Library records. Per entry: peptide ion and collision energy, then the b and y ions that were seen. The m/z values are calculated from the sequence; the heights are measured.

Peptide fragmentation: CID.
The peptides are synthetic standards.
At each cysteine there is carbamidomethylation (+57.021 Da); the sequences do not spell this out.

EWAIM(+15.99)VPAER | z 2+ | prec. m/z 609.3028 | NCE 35
304.162 10 y2
316.129 40 b2
359.681 10 y6 2+
375.199 20 y3
387.166 50 b3
416.223 110 y7 2+
451.742 120 y8 2+
472.251 999 y4
500.250 70 b4
544.781 20 y9 2+
571.320 440 y5
647.286 50 b5
718.355 609 y6
746.354 110 b6
831.439 130 y7
902.476 210 y8
1043.487 20 b9

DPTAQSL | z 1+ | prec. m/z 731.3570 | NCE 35
314.135 90 b3
347.193 200 y3
385.172 170 b4
418.230 30 y4
513.230 999 b5
519.277 50 y5
600.262 849 b6
616.330 50 y6

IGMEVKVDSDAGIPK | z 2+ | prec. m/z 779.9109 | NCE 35
244.166 406 y2
302.153 47 b3
344.187 16 y7 2+
357.250 47 y3
379.217 31 b7 2+
401.701 16 y8 2+
414.271 62 y4
431.196 94 b4
451.235 16 y9 2+
480.247 16 b9 2+
485.308 406 y5
515.282 47 y10 2+
530.264 140 b5
537.760 62 b10 2+
564.817 78 y11 2+
573.279 47 b11 2+
600.335 172 y6
601.790 109 b12 2+
629.338 109 y12 2+
658.359 297 b6
687.367 297 y7
694.858 140 y13 2+
706.858 172 b14 2+
723.369 234 y14 2+
757.428 624 b7
802.394 343 y8
872.455 234 b8
901.463 515 y9
959.487 921 b9
1029.557 421 y10
1074.514 390 b10
1128.626 250 y11
1145.551 47 b11
1202.572 187 b12
1257.668 31 y12
1315.656 999 b13
1412.709 47 b14

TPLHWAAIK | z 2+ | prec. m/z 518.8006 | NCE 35
199.108 64 b2
201.639 38 y4 2+
260.197 64 y2
294.679 218 y5 2+
312.192 192 b3
318.169 77 b5 2+
331.234 115 y3
353.687 102 b6 2+
363.208 230 y6 2+
389.206 51 b7 2+
402.271 218 y4
419.750 999 y7 2+
445.748 26 b8 2+
449.251 192 b4
468.277 973 y8 2+
588.350 704 y5
635.330 102 b5
706.367 128 b6
725.409 858 y6
777.404 256 b7
838.493 384 y7
890.488 563 b8
935.546 38 y8

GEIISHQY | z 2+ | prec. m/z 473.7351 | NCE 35
182.081 180 y1
187.071 260 b2
300.155 579 b3
310.140 90 y2
324.161 20 y5 2+
380.703 599 y6 2+
383.198 60 b7 2+
413.239 460 b4
445.224 90 y7 2+
447.199 220 y3
500.271 110 b5
534.231 959 y4
637.330 110 b6
647.315 999 y5
760.399 509 y6
765.389 200 b7

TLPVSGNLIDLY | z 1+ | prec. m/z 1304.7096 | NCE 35
410.192 10 y3
523.276 20 y4
636.360 40 y5
669.357 20 b7
750.403 20 y6
782.441 80 b8
807.425 20 y7
894.457 90 y8
895.525 180 b9
993.525 60 y9
1010.552 190 b10
1090.578 999 y10
1123.636 450 b11

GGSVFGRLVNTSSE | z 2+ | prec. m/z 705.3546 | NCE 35
235.092 80 y2
301.151 20 b4
322.124 90 y3
387.716 10 b8 2+
423.172 110 y4
448.219 30 b5
481.749 10 y9 2+
505.241 20 b6
537.215 370 y5
544.796 70 b11 2+
555.283 30 y10 2+
588.312 90 b12 2+
604.817 80 y11 2+
631.828 370 b13 2+
636.284 120 y6
648.333 90 y12 2+
661.342 150 b7
676.844 120 y13 2+
749.368 50 y7
774.426 180 b8
873.494 999 b9
905.469 50 y8
962.490 190 y9
987.537 360 b10
1088.585 370 b11
1109.559 140 y10
1175.617 220 b12
1262.649 30 b13